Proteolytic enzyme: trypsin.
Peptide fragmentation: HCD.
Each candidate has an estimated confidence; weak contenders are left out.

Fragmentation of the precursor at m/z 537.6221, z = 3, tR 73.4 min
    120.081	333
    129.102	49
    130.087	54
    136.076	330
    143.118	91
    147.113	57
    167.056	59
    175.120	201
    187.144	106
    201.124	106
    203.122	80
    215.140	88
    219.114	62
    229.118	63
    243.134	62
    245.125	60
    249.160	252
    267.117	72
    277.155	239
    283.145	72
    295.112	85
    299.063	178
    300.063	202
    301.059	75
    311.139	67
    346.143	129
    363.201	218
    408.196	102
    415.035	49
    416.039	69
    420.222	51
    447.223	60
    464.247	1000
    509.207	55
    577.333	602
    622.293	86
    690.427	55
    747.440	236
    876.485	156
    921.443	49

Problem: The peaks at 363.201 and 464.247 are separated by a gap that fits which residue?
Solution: The spacing comes out at 101.046. That corresponds to threonine (T), residue mass 101.048.

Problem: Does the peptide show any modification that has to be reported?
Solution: No modification to report.

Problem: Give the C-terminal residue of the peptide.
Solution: Arginine, symbol R.

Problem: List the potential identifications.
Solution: IYMVDIEGLITTSR (99%)

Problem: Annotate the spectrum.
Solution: [(136.076, "Y immonium"), (175.120, "y1"), (187.144, "int. IT-CO"), (201.124, "int. DI-CO"), (215.140, "int. IT"), (229.118, "int. DI"), (243.134, "int. IE"), (245.125, "y2-NH3"), (249.160, "a2"), (267.117, "int. YM-CO"), (277.155, "b2"), (295.112, "int. YM"), (346.143, "int. MVD"), (363.201, "y3"), (408.196, "b3"), (447.223, "y4-NH3"), (464.247, "y4"), (509.207, "int. YMVD"), (577.333, "y5"), (622.293, "b5"), (747.440, "y7"), (876.485, "y8"), (921.443, "b8")]

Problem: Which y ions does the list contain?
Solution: y1, y3, y4, y5, y7 and y8.